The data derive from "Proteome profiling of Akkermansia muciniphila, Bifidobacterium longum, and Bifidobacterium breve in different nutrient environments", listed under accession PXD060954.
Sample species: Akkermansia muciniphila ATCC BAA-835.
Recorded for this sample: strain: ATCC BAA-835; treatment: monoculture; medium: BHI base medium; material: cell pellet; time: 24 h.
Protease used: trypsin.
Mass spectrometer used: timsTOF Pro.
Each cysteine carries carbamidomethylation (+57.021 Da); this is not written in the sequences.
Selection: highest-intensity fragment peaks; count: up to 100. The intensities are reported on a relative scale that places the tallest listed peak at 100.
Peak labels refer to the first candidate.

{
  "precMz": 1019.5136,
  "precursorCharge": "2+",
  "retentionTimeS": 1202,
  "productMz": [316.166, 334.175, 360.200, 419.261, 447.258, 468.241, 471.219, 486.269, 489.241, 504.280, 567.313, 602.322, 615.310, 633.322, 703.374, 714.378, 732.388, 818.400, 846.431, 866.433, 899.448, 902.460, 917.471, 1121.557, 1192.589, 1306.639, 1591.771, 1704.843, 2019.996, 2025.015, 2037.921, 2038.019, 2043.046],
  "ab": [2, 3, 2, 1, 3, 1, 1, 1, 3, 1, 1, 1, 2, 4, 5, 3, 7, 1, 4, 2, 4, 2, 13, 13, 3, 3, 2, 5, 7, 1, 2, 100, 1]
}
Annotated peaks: y3 +GQR at 360.200; y4 +E at 489.241; y5 +I at 602.322; y6 +T at 703.374; y7 +Y at 866.433; y10 +PGT at 1121.557; y11 +A at 1192.589; y12 +N at 1306.639; y15 +GEV at 1591.771; y16 +L at 1704.843; y17^2 +V at 902.460; b3 +FSV at 334.175; b4 +L at 447.258; b5 +G at 504.280; b6 +E at 633.322; b7 +V at 732.388; b8 +N at 846.431; b9 +A at 917.471; b3-18 at 316.166; b5-18 at 486.269; b6-18 at 615.310; b7-18 at 714.378; b9-18 at 899.448; a4 at 419.261; precursor at 2038.019
Ranking:
1. FSVLGEVNAPGTYTIEGQR, 99%
Modifications: none; Formula: C90H140N24O30; Monoisotopic mass: 2037.0167 Da; Mass error: -2.0 ppm; Intensity explained: 93%; Organism: Akkermansia muciniphila; Precursor neutral mass: 2037.013 Da